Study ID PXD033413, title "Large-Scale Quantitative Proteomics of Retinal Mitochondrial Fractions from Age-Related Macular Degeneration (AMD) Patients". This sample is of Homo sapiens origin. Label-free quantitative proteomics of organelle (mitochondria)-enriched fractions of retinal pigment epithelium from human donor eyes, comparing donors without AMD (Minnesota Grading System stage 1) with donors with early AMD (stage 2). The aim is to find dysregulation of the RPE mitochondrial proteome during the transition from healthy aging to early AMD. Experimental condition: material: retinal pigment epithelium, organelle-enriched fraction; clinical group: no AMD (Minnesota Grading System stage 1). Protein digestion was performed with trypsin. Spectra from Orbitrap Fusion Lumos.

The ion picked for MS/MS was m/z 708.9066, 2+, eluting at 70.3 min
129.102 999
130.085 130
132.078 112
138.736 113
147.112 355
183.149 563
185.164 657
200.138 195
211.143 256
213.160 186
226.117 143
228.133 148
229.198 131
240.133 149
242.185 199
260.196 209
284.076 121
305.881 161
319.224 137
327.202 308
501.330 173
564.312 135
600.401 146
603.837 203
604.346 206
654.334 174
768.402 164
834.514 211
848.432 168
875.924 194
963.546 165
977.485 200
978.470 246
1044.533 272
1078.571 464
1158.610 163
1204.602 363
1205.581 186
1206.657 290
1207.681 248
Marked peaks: y1 +K (147.112), y2 +L (260.196), y4 +QI (501.330), y5 +V (600.401), y7 +AY (834.514), y8 +E (963.546), y9 +D (1078.571), y10 +K (1206.657), y10^2 (603.837), b2 +PL (211.143), b6 (654.334), b9 +YVQ (1044.533), y1-H2O (129.102), y1-NH3 (130.085), y2-H2O (242.185), a2 (183.149)
Candidates:
1. PLKDEAYVQILK (0.99)
Mods: none
Chemical formula: C66H109N15O19
Calculated mass: 1415.8024 Da
Intensity explained: 50%
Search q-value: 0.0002
Protein match: Unconventional myosin-VIIa (MYO7A, Q13402)
Protein positions: 1808-1819
Protein's organism: Homo sapiens